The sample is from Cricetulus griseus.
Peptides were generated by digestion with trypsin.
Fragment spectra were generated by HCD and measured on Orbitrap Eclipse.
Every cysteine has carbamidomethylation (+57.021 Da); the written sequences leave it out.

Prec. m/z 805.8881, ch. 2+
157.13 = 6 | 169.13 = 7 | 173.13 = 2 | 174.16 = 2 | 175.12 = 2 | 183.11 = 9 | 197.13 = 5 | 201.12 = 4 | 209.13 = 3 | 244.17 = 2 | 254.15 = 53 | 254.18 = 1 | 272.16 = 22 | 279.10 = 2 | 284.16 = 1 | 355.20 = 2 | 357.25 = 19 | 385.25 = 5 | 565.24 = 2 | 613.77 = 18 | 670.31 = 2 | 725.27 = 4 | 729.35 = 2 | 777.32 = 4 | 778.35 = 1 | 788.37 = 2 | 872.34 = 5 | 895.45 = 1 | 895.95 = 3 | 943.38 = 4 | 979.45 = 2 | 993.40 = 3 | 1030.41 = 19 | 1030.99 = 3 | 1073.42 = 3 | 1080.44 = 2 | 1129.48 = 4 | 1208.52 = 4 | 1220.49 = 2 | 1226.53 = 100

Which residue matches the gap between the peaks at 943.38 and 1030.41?
Difference 87.03, in line with serine (S) (residue mass 87.03).

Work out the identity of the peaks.
565.24 [y5], 725.27 [y6], 872.34 [y7], 943.38 [y8], 1030.41 [y9], 1129.48 [y10], 1226.53 [y11], 613.77 [y11²⁺], 670.31 [y12²⁺], 201.12 [b2], 272.16 [b3], 385.25 [b4], 1208.52 [y11-H2O], 183.11 [b2-H2O], 254.15 [b3-H2O], 173.13 [a2], 244.17 [a3], 357.25 [a4], 169.13 [PV-CO internal], 197.13 [PV internal], 284.16 [PVS internal], 355.20 [PVSA internal]

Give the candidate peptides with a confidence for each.
LSAIPVSAFCDSESK
Reliability: very high
Runners-up: none found